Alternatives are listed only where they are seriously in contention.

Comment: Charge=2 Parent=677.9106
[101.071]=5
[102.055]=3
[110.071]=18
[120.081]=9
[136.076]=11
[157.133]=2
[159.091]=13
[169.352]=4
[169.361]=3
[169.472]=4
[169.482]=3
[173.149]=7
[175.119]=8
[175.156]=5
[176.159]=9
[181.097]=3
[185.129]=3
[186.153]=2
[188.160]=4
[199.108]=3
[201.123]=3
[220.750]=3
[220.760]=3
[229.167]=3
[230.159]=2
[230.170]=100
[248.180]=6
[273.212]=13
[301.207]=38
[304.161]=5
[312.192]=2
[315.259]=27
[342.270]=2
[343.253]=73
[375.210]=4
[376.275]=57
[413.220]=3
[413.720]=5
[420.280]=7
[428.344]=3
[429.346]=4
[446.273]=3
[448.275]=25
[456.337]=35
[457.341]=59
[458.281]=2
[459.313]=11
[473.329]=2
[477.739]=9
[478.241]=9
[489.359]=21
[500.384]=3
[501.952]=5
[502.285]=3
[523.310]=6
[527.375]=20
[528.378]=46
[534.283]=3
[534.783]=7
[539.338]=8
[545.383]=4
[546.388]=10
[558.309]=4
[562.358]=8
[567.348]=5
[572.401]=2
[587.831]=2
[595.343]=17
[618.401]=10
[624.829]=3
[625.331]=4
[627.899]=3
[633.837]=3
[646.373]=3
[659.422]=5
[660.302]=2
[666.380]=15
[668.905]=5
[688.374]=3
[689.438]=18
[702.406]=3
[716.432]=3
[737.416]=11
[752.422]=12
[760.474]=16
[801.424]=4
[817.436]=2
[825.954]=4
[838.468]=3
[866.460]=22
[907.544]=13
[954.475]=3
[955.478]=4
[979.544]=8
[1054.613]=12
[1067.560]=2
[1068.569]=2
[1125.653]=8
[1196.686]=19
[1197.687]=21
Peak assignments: 376.275 y1+, 489.359 y2+, 618.401 y3+, 689.438 y4+, 760.474 y5+, 907.544 y6+, 1054.613 y7+, 301.207 b1+, 448.275 b2+, 595.343 b3+, 666.380 b4+, 737.416 b5+, 866.460 b6+, 979.544 b7+, 273.212 a1+, 420.280 a2+, 567.348 a3+, 838.468 a6+, 668.905 parent-H2O++, 102.055 imm. E, 120.081 imm. F, 230.170 cleaved tag
Match: [TMT6plex]-AFFAAEIK[TMT6plex] (confident, 99%)
Error: +0.3 ppm; Intensity explained: 40%; Stretches of unproven order: none

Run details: The sample is from Oceanidesulfovibrio marinus. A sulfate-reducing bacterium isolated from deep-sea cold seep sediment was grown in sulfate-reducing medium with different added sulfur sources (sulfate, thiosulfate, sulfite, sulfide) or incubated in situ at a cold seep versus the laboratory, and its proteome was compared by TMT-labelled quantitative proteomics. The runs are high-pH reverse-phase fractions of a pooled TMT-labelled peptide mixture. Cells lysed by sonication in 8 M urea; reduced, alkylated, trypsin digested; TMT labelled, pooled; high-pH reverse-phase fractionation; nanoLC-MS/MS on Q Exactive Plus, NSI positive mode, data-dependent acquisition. Recorded for this sample: run type: fraction series; strain: CS1; material: cells. Proteolysis was carried out with trypsin. Acquired on Q Exactive Plus with HCD.